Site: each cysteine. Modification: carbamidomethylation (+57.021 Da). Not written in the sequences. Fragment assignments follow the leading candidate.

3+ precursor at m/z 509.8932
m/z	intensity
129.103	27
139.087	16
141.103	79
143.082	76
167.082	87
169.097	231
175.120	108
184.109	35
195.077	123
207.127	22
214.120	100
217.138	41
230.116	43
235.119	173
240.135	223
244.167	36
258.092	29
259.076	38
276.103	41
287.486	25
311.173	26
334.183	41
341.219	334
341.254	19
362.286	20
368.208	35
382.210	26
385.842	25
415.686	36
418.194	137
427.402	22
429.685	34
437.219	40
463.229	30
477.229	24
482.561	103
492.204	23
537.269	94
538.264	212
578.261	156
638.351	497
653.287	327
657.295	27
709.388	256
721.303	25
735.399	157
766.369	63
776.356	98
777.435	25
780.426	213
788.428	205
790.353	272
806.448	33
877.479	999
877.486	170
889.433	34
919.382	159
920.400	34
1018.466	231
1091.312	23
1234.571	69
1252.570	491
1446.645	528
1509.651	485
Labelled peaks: y1+ +R = 175.120; y3+ +FD = 437.219; y4+ +T = 538.264; y5+ +D = 653.287; y6+ +H = 790.353; y7+ +E = 919.382; y8+ +V = 1018.466; y9++ +H = 578.261; y10+ +P = 1252.570; b2+ +QM[Oxidation] = 276.103; y10-H2O+ = 1234.571; b2-H2O+ = 258.092; b2-NH3+ = 259.076; b4-H2O+ = 492.204; b6-NH3+ = 721.303; b7-NH3++ = 429.685; int PHVE = 463.229
Peptide matches:
1) QM[Oxidation]PHVEHDTFDR, 0.99
Mods: oxidation on M2; Formula: C64H94N20O22S; Calculated monoisotopic mass: 1526.6572 Da; Error: +0.4 ppm; Bond coverage: 9 of 11; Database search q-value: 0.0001; Protein's organism: Trichoplusia ni; Neutral mass: 1526.658 Da

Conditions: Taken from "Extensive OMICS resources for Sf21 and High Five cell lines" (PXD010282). Organisms in this study: Spodoptera frugiperda and Trichoplusia ni. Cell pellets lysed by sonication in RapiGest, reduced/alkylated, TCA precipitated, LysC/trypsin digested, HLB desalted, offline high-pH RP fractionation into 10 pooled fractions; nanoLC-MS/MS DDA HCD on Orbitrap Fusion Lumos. Recorded for this sample: strain: High Five; material: cells; extract: tryptic peptides, high pH reversed-phase prefractionated; method: MaxQuant Andromeda peak list, HCD FTMS. Proteolysis: trypsin. The peak lists were processed by MaxQuant, which moves fragments of known charge to their 1+ m/z.